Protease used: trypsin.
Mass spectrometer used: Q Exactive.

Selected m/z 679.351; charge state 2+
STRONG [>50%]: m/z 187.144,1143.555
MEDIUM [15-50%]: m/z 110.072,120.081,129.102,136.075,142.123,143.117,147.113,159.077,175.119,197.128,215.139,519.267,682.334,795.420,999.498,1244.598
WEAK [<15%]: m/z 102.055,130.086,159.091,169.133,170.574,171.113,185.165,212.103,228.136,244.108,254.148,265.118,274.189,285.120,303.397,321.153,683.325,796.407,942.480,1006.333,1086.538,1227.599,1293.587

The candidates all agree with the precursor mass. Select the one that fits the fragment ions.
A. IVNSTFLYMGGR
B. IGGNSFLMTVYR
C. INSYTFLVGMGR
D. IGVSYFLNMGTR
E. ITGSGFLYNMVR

The answer is E, ITGSGFLYNMVR.

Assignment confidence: confident
Fragment assignments:
y1 175.119
y2 274.189
y4 519.267
y5 682.334
y6 795.420
y7 942.480
y8 999.498
y9 1086.538
y10 1143.555
y11 1244.598
b2 215.139
y11-NH3 1227.599
b2-H2O 197.128
b3-H2O 254.148
a2 187.144
int TG 159.077
Imm-F 120.081
Imm-Y 136.075